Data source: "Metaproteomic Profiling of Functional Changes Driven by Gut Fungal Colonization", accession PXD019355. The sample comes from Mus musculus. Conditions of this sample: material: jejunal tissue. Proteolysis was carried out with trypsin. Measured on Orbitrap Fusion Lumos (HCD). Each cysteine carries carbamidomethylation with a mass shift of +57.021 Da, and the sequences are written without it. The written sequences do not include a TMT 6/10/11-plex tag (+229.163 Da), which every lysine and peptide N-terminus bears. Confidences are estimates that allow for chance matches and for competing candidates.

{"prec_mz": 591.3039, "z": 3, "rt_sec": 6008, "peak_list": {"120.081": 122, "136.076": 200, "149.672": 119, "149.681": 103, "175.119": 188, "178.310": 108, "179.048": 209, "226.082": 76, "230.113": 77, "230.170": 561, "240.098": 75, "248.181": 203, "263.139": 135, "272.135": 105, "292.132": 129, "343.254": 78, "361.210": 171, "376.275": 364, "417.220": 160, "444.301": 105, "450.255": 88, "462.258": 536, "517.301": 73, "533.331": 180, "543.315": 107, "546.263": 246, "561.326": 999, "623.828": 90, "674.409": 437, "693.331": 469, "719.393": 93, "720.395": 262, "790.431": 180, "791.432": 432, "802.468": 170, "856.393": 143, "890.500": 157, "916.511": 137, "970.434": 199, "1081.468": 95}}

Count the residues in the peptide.
12 residues.

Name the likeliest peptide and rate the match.
1. MTVLQNYFEQNR (0.99)

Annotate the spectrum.
b3 at 561.326, tag ion at 230.170, b2 at 462.258, y5 at 693.331, b4 at 674.409, y4 at 546.263, Y immonium at 136.076, y7 at 970.434, y1 at 175.119, a3 at 533.331, b1 at 361.210, b5 at 802.468, y3 at 417.220, y6 at 856.393, b6 at 916.511, F immonium at 120.081, b3-H2O at 543.315, y2-NH3 at 272.135, y8-NH3 at 1081.468